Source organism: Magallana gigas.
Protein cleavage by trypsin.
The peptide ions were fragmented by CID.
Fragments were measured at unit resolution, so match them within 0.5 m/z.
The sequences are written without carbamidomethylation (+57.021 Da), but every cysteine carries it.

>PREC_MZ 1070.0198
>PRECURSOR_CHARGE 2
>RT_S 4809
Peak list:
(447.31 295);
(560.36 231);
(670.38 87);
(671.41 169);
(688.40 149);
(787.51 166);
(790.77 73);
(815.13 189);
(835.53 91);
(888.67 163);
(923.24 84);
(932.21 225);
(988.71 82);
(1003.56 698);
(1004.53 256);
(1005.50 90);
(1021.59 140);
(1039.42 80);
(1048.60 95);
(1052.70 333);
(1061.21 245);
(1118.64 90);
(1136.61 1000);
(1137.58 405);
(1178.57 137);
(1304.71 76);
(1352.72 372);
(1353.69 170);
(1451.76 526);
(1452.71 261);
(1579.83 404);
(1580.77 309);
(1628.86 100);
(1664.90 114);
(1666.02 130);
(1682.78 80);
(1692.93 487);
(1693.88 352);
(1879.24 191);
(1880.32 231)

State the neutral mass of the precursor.
Neutral mass = 2 × (m/z − 1.00728) = 2138.025 Da.

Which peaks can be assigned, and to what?
447.31 -> y4, 560.36 -> y5, 670.38 -> y6-H2O, 671.41 -> y6-NH3, 688.40 -> y6, 787.51 -> y7, 790.77 -> b14++, 815.13 -> y15++, 835.53 -> b7, 888.67 -> y16++, 923.24 -> y17-H2O++, 932.21 -> y17++, 988.71 -> y18++, 1003.56 -> y9, 1021.59 -> b9, 1061.21 -> p-H2O++, 1118.64 -> y10, 1136.61 -> b10, 1137.58 -> b10 isotope, 1304.71 -> y12, 1352.72 -> b12, 1353.69 -> b12 isotope, 1451.76 -> b13, 1452.71 -> b13 isotope, 1579.83 -> b14, 1580.77 -> b14 isotope, 1628.86 -> y15, 1664.90 -> a15, 1692.93 -> b15, 1693.88 -> b15 isotope

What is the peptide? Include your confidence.
YLSFPARGEDSEVQIGENK (0.99)

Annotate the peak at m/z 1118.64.
The ion y10 accounts for m/z 1118.64: the last 10 residues (DSEVQIGENK), charge 1+.